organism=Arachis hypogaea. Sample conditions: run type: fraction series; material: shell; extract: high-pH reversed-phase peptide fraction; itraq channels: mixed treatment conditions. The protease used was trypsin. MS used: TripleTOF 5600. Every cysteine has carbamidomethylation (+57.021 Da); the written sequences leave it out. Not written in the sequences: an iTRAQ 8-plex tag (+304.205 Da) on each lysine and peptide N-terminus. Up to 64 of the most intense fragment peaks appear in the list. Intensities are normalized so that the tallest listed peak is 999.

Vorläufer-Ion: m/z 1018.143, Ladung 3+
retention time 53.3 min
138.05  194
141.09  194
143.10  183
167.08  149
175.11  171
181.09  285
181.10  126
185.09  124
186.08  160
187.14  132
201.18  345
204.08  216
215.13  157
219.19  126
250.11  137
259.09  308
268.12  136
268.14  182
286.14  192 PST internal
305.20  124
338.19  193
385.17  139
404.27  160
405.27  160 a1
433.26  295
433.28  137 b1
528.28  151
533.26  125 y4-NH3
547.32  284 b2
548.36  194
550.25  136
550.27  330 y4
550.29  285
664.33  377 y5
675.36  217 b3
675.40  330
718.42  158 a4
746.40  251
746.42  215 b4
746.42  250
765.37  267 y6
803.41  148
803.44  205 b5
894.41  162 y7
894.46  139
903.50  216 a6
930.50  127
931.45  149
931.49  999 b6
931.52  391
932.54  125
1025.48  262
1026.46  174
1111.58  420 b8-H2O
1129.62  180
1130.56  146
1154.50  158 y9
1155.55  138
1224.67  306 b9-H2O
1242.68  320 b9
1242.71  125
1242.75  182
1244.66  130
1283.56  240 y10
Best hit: QNQAGQPTIPSTIEEEMETNPFMR (confidence 0.99)
Elemental formula: C122[13C]7H206N35[15N]O45S2 | Theoretical neutral mass: 3051.4584 Da | Explained intensity: 40% | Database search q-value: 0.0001 | Observed mass: 3051.407 Da